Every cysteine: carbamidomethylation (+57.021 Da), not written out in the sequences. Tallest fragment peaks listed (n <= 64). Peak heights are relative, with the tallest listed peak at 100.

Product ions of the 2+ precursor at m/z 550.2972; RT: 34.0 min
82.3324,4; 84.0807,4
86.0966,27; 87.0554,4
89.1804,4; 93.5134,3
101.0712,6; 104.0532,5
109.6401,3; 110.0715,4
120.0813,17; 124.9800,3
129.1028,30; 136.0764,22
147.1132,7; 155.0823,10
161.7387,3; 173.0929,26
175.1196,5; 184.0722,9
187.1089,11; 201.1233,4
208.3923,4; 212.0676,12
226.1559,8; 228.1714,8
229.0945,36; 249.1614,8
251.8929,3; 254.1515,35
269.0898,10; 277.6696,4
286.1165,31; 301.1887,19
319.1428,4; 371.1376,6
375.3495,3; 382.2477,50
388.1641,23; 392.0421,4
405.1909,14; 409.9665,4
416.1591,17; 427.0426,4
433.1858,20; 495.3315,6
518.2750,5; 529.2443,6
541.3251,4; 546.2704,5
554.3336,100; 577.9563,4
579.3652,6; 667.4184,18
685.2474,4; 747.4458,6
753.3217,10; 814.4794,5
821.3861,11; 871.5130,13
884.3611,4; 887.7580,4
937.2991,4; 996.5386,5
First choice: NNGFIPGVKPG
How sure: confident
Other contenders: -
Mods: none; Molecular formula: C50H78N14O14; Monoisotopic mass: 1098.5822 Da; Explained intensity: 67%; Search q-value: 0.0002; Source protein: Protein translocase subunit SecY (secY, A0A0H5B617); Residues: 345-355; Organism: Prevotella intermedia; Peptide ends: one end was not made by the enzyme; Order not shown by the fragments: P6-V8, P10-G11
Matched peaks: 84.0807 immonium K-NH3, 86.0966 immonium L/I, 87.0554 a1, 120.0813 immonium F, 155.0823 y2-H2O, 173.0929 y2, 212.0676 b2-NH3, 226.1559 internal KP, 228.1714 internal VK, 229.0945 b2, 254.1515 internal PGV, 269.0898 b3-NH3, 277.6696 y6++, 286.1165 b3, 301.1887 y3, 319.1428 internal NGF, 382.2477 y4-H2O, 405.1909 a4, 416.1591 b4-NH3, 433.1858 b4, 518.2750 a5, 529.2443 b5-NH3, 546.2704 b5, 554.3336 y6, 667.4184 y7, 814.4794 y8, 871.5130 y9

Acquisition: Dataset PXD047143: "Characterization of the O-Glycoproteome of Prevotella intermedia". The biological material was derived from Prevotella intermedia ATCC 25611 = DSM 20706. The protease used was trypsin. Instrument used: Orbitrap Fusion Lumos.